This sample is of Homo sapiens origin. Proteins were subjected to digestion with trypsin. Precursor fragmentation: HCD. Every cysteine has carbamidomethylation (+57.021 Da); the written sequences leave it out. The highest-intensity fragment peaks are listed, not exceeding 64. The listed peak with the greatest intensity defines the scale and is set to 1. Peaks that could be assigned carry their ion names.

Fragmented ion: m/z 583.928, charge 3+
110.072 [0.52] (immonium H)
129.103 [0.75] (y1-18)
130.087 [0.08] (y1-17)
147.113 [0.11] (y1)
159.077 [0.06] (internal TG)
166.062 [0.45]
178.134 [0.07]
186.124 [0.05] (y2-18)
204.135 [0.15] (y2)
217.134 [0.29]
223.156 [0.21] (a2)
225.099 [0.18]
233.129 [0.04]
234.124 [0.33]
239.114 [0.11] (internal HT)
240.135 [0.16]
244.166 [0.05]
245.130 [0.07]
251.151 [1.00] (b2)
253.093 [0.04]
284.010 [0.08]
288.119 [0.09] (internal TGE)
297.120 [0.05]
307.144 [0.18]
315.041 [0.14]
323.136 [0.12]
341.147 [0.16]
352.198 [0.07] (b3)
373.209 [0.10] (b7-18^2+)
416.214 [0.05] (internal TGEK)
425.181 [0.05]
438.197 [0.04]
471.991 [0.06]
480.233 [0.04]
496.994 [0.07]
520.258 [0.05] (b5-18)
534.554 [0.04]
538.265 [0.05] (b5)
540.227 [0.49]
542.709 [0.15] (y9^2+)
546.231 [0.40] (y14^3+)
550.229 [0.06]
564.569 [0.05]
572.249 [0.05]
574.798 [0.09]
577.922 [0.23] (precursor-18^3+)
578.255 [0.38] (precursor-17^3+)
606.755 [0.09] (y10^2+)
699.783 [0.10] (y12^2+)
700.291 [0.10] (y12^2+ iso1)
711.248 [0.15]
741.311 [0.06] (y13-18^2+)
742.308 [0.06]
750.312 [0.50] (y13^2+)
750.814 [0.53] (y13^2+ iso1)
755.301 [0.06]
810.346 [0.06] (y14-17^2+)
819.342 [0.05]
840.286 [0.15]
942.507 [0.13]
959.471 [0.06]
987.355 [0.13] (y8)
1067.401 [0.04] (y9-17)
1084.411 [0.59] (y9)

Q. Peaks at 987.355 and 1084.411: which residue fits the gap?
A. Difference 97.056, in line with proline (P) (residue mass 97.053).

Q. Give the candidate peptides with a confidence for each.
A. IHTGEKPYECNGCGK
Assignment confidence: 0.90
Also possible: IHTGEKPYGCNECGK (prob. 0.05)